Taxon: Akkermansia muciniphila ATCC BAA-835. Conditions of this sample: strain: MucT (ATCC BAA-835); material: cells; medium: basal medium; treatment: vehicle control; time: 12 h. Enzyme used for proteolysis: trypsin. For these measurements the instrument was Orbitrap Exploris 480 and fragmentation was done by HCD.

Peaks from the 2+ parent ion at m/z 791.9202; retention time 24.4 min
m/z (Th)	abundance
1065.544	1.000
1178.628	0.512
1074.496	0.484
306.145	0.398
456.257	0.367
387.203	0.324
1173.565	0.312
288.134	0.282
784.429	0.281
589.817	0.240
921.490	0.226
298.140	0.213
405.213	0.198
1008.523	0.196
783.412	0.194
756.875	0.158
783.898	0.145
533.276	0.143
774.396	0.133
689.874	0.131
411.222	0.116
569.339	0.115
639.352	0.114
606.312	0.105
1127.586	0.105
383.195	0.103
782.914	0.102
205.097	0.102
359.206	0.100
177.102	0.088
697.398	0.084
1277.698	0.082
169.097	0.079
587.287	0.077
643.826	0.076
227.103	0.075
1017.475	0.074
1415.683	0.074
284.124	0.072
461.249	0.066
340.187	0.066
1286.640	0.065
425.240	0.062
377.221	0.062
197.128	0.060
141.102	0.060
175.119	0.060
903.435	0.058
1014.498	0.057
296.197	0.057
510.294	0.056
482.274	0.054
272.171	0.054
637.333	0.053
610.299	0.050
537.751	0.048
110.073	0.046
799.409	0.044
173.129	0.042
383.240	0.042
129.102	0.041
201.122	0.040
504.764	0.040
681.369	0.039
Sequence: GFTVIGSHSQLPSPR
ID confidence: 99%
Lower-ranked matches: -
Mods: none
Chemical formula: C70H111N21O21
Precursor error: -0.3 ppm
Intensity explained: 66%
Organism: Akkermansia muciniphila
Neutral mass: 1581.826 Da
Identified fragments: {"1065.544": "y10", "1178.628": "y11", "306.145": "b3", "456.257": "y4", "387.203": "b4-18", "288.134": "b3-18", "784.429": "y7", "589.817": "y11(2+)", "921.490": "y8", "405.213": "b4", "1008.523": "y9", "783.412": "parent-17(2+)", "533.276": "y10(2+)", "689.874": "y13(2+)", "569.339": "y5", "639.352": "y12(2+)", "1127.586": "b11", "782.914": "parent-18(2+)", "205.097": "b2", "359.206": "y3", "177.102": "a2", "697.398": "y6", "1277.698": "y12", "461.249": "y8(2+)", "377.221": "a4", "175.119": "y1", "1014.498": "b10", "272.171": "y2", "110.073": "H immonium", "799.409": "b8", "173.129": "internal TV-28", "201.122": "internal TV", "504.764": "y9(2+)", "681.369": "y13-17(2+)"}